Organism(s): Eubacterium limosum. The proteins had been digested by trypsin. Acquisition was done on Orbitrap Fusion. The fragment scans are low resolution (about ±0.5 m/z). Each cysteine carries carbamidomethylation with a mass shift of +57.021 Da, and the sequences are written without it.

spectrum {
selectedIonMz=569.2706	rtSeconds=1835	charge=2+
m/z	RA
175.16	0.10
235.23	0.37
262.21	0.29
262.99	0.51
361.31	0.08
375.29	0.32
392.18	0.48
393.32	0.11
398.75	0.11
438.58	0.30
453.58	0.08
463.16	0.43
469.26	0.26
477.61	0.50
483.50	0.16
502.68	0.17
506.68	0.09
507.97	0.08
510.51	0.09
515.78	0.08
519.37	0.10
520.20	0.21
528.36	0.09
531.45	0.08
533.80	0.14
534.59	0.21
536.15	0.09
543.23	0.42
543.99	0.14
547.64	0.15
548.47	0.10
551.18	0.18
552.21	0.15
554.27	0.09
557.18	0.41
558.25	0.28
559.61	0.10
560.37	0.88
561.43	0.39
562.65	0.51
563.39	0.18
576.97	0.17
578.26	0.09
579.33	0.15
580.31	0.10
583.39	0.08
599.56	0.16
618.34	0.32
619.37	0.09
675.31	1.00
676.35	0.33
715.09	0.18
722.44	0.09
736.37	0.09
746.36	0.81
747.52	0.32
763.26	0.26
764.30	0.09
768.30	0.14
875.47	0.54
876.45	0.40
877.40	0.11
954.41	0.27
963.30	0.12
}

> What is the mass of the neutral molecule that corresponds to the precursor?
Using (m/z − 1.00728) × 2, the mass is 1136.527 Da.

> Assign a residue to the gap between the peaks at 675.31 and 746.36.
The residue matching the gap of 71.05 is alanine (A), residue mass 71.04.

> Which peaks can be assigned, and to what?
y1+ 175.16, y2+ 262.21, y3+ 375.29, y5+ 618.34, y6+ 675.31, y7+ 746.36, y8+ 875.47, b2+ 262.99, b3+ 392.18, b4+ 463.16, b5+ 520.20, b7+ 763.26, a2+ 235.23, precursor-H2O++ 560.37, b3+ isotope 393.32, y5+ isotope 619.37, y6+ isotope 676.35, y7+ isotope 747.52, b7+ isotope 764.30

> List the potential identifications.
DFEAGGWISR
P(correct): 99%

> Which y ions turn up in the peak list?
y1, y2, y3, y5, y6, y7 and y8.

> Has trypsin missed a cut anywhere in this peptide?
No missed cleavages.

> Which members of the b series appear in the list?
b2, b3, b4, b5 and b7.

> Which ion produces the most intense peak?
Peak at m/z 675.31, assigned y6+: the last 6 residues (GGWISR), charge 1+.